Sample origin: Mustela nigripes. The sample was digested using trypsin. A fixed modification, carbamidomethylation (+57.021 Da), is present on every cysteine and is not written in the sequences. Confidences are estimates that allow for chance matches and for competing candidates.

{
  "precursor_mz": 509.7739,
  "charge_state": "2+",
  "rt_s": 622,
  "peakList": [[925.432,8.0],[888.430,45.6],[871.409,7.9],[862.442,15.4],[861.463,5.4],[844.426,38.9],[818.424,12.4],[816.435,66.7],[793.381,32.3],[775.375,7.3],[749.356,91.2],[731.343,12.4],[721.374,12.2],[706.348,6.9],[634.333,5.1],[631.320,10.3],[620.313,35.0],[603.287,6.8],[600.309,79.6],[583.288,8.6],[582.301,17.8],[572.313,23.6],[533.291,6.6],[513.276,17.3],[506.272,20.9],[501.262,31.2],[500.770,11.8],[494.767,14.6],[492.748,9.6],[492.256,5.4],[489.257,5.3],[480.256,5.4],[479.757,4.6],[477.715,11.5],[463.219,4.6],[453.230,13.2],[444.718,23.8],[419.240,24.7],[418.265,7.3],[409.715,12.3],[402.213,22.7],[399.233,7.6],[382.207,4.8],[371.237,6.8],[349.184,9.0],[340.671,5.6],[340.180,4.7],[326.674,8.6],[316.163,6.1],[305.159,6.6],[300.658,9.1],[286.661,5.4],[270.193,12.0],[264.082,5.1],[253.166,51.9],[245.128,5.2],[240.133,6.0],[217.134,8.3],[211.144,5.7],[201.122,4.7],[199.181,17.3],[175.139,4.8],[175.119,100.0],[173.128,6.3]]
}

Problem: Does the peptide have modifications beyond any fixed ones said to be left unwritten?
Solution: None to report.

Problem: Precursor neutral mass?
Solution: 1017.533 Da = 2 × (m/z − 1.00728).

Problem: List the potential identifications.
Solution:
1) LRENSPFR (confident)

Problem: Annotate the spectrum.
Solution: y1 at 175.119; y4-NH3^2 at 245.128; b2-NH3 at 253.166; b2 at 270.193; b5^2 at 300.658; y2-NH3 at 305.159; b6-H2O^2 at 340.180; b6-NH3^2 at 340.671; b6^2 at 349.184; a3 at 371.237; b3-NH3 at 382.207; b3 at 399.233; y3-NH3 at 402.213; y3 at 419.240; y7-NH3^2 at 444.718; y7^2 at 453.230; p-H2O^2 at 500.770; p-NH3^2 at 501.262; y4 at 506.272; b4 at 513.276; a5 at 572.313; b5-H2O at 582.301; b5-NH3 at 583.288; b5 at 600.309; y5-NH3 at 603.287; y5 at 620.313; y6-H2O at 731.343; y6 at 749.356; a7 at 816.435; b7 at 844.426; y7-NH3 at 888.430